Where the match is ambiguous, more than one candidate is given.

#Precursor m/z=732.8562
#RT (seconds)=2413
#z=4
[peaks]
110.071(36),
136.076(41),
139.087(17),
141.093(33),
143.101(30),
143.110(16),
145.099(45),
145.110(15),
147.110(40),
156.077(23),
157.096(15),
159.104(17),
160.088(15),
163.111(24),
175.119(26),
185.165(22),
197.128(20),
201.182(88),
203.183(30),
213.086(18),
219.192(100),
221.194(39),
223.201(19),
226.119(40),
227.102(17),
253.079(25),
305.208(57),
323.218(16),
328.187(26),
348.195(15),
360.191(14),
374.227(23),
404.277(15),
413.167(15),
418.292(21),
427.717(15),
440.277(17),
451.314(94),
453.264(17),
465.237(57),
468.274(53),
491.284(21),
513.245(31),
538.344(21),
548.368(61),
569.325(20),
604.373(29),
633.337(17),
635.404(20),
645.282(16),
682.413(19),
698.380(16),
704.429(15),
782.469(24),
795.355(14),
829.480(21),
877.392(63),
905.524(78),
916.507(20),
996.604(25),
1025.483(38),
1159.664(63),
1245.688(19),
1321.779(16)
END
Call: [iTRAQ8plex]-C[Carbamidomethyl]PAEDPPTPVYFPQPDDC[Carbamidomethyl]SK[iTRAQ8plex] (0.90)
Mods: an iTRAQ 8-plex tag on the N-terminus, carbamidomethylation on C1, carbamidomethylation on C18 and an iTRAQ 8-plex tag on K20; Error: +0.9 ppm; Explained intensity: 23%; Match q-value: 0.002; Protein match: Peritrophin (C7M84_024380, A0A3R7MH79); Organism: Penaeus vannamei; Order not fixed by the main ion series: P2-A3, E4-D5, P6-Q14, P15-D17
Peak assignments: 136.076 (immonium Y), 305.208 (intact tag), 451.314 (y1), 465.237 (b1), 513.245 (y6^2), 538.344 (y2), 633.337 (b3), 698.380 (y3), 877.392 (b5), 1025.483 (y6)

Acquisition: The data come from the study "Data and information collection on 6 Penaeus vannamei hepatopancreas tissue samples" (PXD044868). Origin (species): Penaeus vannamei. Sample details: material: hepatopancreas; treatment: white spot syndrome virus infection; time: 12 h post infection. Proteolysis: trypsin. Acquired on Q Exactive HF.